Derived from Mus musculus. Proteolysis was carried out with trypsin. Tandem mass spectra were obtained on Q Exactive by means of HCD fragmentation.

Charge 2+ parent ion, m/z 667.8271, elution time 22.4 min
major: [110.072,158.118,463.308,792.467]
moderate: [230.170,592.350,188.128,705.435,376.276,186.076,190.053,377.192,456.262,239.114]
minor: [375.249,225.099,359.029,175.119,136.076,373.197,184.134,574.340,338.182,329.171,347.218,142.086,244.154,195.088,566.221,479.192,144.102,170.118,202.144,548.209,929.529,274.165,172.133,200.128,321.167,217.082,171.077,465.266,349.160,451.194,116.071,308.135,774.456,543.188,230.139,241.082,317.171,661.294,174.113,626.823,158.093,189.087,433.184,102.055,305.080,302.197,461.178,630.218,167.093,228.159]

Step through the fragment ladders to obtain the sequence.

Precursor m/z 667.8271, charge 2+, neutral mass 1333.640 Da.

Reading from the C-terminal end, the y series starts at water plus a proton (19.018):
y1 376.276: +357.258 = K(+229.16)
y2 463.308: +87.032 = S
y3 592.350: +129.042 = E
y4 705.435: +113.085 = L/I
y5 792.467: +87.032 = S
y6 929.529: +137.062 = H
The gap from the last y ion to the whole peptide (MH+) is 405.12, which corresponds to a gap of unknown composition

b-ion ladder, read starting at the N-terminus, from a single proton (1.007):
b1 190.053: +189.046 = M(+15.99) with the terminal +42.01
b2 305.080: +115.027 = D
b4 543.188: +238.108 = a gap that may be H + T (this step gives no order)
b5 630.218: +87.030 = S

Across the two ladders, b 305.080 to the complement of y 929.529: 101.05 = T

The peptide comes out as [Acetyl]-M[Oxidation]DTHSLESK[TMT6plex], calculated mass 1333.639 Da. Caveat: nothing in these steps tells L from I.

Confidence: firm, 99%
Explained peaks: E immonium at 102.055 | H immonium at 110.072 | DT-CO internal at 189.087 | b1 at 190.053 | DT internal at 217.082 | HS internal at 225.099 | whole tag at 230.170 | TH internal at 239.114 | b2-CH4SO at 241.082 | b2 at 305.080 | HSL internal at 338.182 | y1 at 376.276 | y6-H2O^2 at 456.262 | y2 at 463.308 | y6^2 at 465.266 | b4-CH4SO at 479.192 | b4 at 543.188 | b5-CH4SO at 566.221 | y3-H2O at 574.340 | y3 at 592.350 | b5 at 630.218 | y4 at 705.435 | y5-H2O at 774.456 | y5 at 792.467 | y6 at 929.529